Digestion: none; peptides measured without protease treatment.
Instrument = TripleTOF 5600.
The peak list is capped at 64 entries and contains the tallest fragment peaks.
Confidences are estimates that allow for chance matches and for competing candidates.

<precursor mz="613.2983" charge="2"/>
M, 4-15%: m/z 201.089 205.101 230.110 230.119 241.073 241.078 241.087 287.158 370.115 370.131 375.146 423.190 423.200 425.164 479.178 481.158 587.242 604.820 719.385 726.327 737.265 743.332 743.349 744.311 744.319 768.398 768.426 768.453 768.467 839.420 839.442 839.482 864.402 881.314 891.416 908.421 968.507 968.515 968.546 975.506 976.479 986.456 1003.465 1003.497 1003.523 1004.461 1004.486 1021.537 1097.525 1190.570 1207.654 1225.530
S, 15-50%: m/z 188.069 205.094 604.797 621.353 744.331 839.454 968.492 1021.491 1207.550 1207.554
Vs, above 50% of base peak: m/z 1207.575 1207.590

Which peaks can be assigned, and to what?
205.094: y1, 621.353: y4, 768.426: y5, 839.454: y6, 968.492: y7, 1097.525: y8, 908.421: b7, 1021.491: b8, 241.078: b2-NH3, 370.131: b3-NH3, 587.242: b5-H2O, 743.349: b6-H2O, 744.331: b6-NH3, 891.416: b7-NH3, 1003.497: b8-H2O, 1004.486: b8-NH3, 230.110: a2, 604.797: p-NH3++

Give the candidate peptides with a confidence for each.
QEEAFRFLW - very high

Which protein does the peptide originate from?
Centrosomal protein of 97 kDa (CEP97, Q8IW35), residues 621 to 629.